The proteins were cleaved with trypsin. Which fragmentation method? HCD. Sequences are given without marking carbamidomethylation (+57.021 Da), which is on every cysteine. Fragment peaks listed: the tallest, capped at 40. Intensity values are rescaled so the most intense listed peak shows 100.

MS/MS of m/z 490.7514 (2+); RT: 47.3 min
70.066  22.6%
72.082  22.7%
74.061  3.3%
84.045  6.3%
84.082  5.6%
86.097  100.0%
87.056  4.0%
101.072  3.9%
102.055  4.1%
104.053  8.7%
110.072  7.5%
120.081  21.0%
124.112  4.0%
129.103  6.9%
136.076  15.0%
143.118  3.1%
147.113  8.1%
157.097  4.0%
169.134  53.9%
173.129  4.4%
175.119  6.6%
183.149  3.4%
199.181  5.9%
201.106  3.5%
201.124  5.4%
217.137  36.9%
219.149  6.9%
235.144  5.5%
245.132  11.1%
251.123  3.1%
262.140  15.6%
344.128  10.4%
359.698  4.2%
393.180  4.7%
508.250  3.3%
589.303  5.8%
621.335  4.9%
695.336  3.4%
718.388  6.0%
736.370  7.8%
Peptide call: LMFVPMDK, near certain
Calculated mass: 979.4871 Da
Precursor mass error: +1.2 ppm
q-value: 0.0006
Residues whose order the peaks leave open: L1-M2, V4-P5
Interpreted peaks:
y1	147.113
y2	262.140
y3	393.180
y5	589.303
y6	736.370
b2	245.132
y1-H2O	129.103
a2	217.137
PMD internal	344.128
Imm-P	70.066
Imm-V	72.082
Imm-K-NH3	84.082
Imm-L/I	86.097
Imm-M	104.053
Imm-F	120.081